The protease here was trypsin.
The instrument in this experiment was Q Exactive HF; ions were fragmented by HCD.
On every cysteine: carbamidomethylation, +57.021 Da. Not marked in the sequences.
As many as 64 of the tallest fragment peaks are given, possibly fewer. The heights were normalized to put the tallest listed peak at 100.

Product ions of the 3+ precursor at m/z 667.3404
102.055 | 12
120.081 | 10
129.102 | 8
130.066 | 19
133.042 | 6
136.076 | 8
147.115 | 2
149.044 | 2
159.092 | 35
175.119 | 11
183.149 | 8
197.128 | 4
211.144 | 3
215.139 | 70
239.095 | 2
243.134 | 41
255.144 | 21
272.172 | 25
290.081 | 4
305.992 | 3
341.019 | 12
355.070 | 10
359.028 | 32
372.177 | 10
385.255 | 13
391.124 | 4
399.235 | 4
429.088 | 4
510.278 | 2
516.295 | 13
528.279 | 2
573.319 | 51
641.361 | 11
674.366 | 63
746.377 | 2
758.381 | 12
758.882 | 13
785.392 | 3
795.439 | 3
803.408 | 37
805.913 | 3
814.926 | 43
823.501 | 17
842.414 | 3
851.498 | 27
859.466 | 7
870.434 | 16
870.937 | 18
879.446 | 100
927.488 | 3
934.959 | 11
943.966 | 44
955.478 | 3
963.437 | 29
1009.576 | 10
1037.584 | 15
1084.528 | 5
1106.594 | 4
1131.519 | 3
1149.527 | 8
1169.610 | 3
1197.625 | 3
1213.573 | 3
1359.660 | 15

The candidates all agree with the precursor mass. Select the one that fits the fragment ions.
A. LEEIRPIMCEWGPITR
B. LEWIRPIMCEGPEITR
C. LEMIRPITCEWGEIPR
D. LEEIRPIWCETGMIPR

D = LEEIRPIWCETGMIPR. Matched b and y ions: 11 for A, 5 for B, 6 for C and 19 for D.

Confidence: confident
Fragment assignments: immonium E = 102.055; immonium C(cam) = 133.042; immonium W = 159.092; y(1) = 175.119; internal-PI-CO = 183.149; internal-PI = 211.144; a(2) = 215.139; b(2) = 243.134; y(2)-NH3 = 255.144; y(2) = 272.172; internal-CE = 290.081; b(3) = 372.177; y(3) = 385.255; internal-EIR = 399.235; y(4) = 516.295; internal-EEIR = 528.279; y(5) = 573.319; b(5) = 641.361; y(6) = 674.366; y(12)++ = 758.381; y(12)++ M+1 = 758.882; y(7)-H2O = 785.392; y(7) = 803.408; y(13)-H2O++ = 805.913; y(13)++ = 814.926; a(7) = 823.501; b(7) = 851.498; y(14)-H2O++ = 870.434; y(14)-NH3++ = 870.937; y(14)++ = 879.446; y(15)-H2O++ = 934.959; y(15)++ = 943.966; y(8) = 963.437; b(8) = 1037.584; y(9) = 1149.527; y(11) = 1359.660